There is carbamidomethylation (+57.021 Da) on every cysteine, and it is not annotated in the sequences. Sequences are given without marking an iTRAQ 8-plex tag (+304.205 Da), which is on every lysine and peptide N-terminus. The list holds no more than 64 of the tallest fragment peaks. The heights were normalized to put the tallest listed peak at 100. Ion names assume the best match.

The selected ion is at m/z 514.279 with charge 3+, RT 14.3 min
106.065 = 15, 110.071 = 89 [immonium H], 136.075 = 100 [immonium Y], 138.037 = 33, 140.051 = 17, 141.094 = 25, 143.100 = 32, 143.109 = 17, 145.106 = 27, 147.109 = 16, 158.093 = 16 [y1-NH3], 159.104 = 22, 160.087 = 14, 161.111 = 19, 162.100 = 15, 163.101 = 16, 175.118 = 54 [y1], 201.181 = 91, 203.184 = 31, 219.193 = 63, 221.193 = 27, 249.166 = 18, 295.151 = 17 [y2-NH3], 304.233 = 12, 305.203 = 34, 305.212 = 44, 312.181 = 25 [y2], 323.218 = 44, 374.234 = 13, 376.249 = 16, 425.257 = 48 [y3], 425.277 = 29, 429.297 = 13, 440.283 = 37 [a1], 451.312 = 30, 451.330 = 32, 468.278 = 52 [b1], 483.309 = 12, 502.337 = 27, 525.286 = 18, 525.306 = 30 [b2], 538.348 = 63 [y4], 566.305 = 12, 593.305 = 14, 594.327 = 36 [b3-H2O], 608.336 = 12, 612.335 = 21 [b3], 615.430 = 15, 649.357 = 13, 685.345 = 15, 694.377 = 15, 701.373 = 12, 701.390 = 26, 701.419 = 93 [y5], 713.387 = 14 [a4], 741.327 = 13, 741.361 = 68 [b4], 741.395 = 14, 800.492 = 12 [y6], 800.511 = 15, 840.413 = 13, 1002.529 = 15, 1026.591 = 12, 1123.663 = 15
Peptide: YGSEVYIIHR (0.99)
Elemental formula: C64[13C]7H109N18[15N]O19; Calculated monoisotopic mass: 1539.8352 Da; Share of listed intensity explained: 42%; Bonds covered: 9 of 9; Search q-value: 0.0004; Source protein: Thioredoxin reductase (Ahy_Scaffold1g107240, A0A444WV29); Species: Arachis hypogaea

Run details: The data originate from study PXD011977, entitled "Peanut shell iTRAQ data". The material is from Arachis hypogaea. Experimental condition: run type: fraction series; material: shell; extract: high-pH reversed-phase peptide fraction; itraq channels: mixed treatment conditions. Protein cleavage by trypsin. The peptides were measured on TripleTOF 5600.